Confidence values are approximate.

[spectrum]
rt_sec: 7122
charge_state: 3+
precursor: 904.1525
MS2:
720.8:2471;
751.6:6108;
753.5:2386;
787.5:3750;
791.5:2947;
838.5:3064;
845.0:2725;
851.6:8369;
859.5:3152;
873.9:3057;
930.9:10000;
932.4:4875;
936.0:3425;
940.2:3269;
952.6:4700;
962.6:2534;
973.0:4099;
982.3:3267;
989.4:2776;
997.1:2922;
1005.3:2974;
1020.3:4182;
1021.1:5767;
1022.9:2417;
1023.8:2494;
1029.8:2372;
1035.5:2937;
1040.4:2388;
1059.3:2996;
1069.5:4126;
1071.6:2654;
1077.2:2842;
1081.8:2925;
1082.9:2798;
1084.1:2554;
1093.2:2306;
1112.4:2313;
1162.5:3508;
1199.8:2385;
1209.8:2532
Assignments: {"851.6": "y7", "952.6": "y8", "1093.2": "y20++", "753.5": "b7", "751.6": "b14++", "787.5": "b15++", "930.9": "y17++ or b18++"}
Best hit: ALLLDARPPVDQLVADATPETVSYR 90%
Elemental formula: C120H196N32O39
Monoisotopic mass: 2709.4337 Da
Backbone bonds with an ion: 6 of 24
Neutral mass: 2709.436 Da
Residues whose order the peaks leave open: A1-D5, A6-R7, P8-V14, D16-A17, P19-R25

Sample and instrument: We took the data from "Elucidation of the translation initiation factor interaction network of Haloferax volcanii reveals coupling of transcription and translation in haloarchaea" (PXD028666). The sample originates from Haloferax volcanii. Experimental condition: material: cytoplasmic extract, nickel affinity eluate; extract: His6-tag co-affinity isolation, tryptic digest. Proteins were digested with trypsin. Measured on LTQ Orbitrap Velos (CID). Fragment m/z values are accurate only to about 0.5.